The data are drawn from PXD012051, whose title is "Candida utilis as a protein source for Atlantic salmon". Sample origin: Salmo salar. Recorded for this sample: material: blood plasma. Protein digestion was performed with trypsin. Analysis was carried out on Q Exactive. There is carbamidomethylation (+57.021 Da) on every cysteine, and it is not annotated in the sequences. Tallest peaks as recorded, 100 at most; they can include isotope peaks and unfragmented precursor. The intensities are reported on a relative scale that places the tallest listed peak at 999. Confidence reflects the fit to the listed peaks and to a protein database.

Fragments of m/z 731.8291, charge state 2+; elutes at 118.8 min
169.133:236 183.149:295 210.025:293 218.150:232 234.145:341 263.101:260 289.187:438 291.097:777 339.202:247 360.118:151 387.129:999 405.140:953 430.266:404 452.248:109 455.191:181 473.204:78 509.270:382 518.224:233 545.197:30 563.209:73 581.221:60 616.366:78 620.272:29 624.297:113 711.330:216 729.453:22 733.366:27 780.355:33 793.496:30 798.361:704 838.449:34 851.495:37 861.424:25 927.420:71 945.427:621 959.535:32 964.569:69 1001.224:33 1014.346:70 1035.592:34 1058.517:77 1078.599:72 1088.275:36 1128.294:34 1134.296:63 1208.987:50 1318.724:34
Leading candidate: (+27.99)-DFNLFSSDGYAAK - 85%
PTMs: formylation on the N-terminus; Error: +1.7 ppm; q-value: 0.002; Measured neutral mass: 1461.644 Da
Fragment annotation:
mz,ion
218.150,y2
263.101,a2
289.187,y3
291.097,b2
387.129,b3-H2O
405.140,b3
452.248,y4
509.270,y5
518.224,b4
624.297,y6
711.330,y7
780.355,y8-H2O
798.361,y8
927.420,y9-H2O
945.427,y9
1058.517,y10